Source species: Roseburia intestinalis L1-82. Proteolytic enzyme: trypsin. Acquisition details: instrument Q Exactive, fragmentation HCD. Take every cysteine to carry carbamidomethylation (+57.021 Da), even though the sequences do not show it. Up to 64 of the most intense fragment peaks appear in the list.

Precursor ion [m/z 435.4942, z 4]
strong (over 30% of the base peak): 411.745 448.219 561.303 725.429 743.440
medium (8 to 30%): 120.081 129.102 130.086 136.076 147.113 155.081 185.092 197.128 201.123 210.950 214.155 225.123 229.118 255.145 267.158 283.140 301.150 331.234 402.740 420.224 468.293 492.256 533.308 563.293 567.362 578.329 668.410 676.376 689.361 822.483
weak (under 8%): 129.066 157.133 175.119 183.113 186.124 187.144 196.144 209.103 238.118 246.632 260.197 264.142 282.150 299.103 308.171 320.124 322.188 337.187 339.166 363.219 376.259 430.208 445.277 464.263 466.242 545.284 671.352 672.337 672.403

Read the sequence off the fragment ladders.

The precursor at m/z 435.4942, charge 4+, has a neutral mass of 1737.948 Da.

y-ion series, C-terminus onward, starting at 19.018 (water plus a proton):
y1 147.113: +128.095 = K
y2 260.197: +113.084 = L/I
y3 331.234: +71.037 = A
y4 468.293: +137.059 = H
y5 567.362: +99.069 = V
y6 668.410: +101.048 = T
y7 725.429: +57.019 = G
y8 822.483: +97.054 = P
How far from the last y ion to MH+? 916.47 = an unresolved gap

The b ladder begins at 1.007 (a proton) and is read from the N-terminus:
b2 186.124: +185.117 = a gap that may be G + K (this step gives no order)
b3 301.150: +115.026 = D
b4 448.219: +147.069 = F
b5 561.303: +113.084 = L/I
b6 689.361: +128.058 = Q

From b 689.361, y 822.483 and the neutral mass: 228.12 = a gap that may be D + L/I, or E + V (this step gives no order)

These steps get as far as (185.117 Da)DFLQ(228.12 Da)PGTVHALK, leaving the gaps open. Read L as L or I.

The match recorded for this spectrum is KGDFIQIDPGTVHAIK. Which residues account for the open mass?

185.117 = KG (calculated 185.116)
228.12 = ID (calculated 228.111)
Whole peptide: calculated 1737.941 Da, measured 1737.948.

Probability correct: 99%
Identified fragments: 147.113 y1 +K, 260.197 y2 +I, 331.234 y3 +A, 468.293 y4 +H, 567.362 y5 +V, 668.410 y6 +T, 725.429 y7 +G, 363.219 y7++, 822.483 y8 +P, 411.745 y8++, 186.124 b2 +KG, 301.150 b3 +D, 448.219 b4 +F, 561.303 b5 +I, 689.361 b6 +Q, 129.102 y1-H2O, 130.086 y1-NH3, 402.740 y8-H2O++, 283.140 b3-H2O, 430.208 b4-H2O, 671.352 b6-H2O, 672.337 b6-NH3, 420.224 a4, 533.308 a5, 155.081 int. PG, 183.113 int. TV-H2O, 201.123 int. TV, 209.103 int. HA, 229.118 int. ID, 308.171 int. VHA, 320.124 int. GDF, 322.188 int. HAI, 492.256 int. PGTVH, 563.293 int. PGTVHA, 120.081 immonium F